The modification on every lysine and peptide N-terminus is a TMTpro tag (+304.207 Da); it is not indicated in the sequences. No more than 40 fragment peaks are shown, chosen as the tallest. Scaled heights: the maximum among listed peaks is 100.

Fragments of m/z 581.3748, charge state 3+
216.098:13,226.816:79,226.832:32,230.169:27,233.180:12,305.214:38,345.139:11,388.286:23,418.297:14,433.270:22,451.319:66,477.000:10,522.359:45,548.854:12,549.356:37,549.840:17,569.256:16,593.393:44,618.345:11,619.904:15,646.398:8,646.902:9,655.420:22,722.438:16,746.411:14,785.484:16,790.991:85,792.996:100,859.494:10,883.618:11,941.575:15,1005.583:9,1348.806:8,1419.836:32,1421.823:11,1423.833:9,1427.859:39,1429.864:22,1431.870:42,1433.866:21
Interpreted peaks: 451.319 y1 +K, 883.618 y2 +K, 619.904 y5^2 +NQL, 655.420 y6^2 +A, 433.270 b1 +Q, 618.345 b3 +AN, 746.411 b4 +Q, 859.494 b5 +L, 646.398 b6^2 +K, 646.902 y6-17^2, 305.214 intact tag
Proposed sequence: QANQLKK
Confidence: 0.99
Molecular formula: C59[13C]21H139N15[15N]6O20 | Bond coverage: 6 of 6 | Protein match: ATP-dependent RNA helicase (B9G79_16745, A0A1Z3NCA9) | Order not shown by the fragments: none

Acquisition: The sample comes from Bdellovibrio bacteriovorus HD100. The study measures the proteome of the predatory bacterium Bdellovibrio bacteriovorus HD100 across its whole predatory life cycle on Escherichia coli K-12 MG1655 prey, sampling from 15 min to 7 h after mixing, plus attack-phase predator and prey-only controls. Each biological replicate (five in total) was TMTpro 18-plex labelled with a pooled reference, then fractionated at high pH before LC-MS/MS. The sample: strain: HD100 and K-12 MG1655; material: cell pellet; genotype: wild type; medium: Ca/HEPES buffer. The digesting enzyme was trypsin. Instrument for these spectra: Orbitrap Fusion Lumos.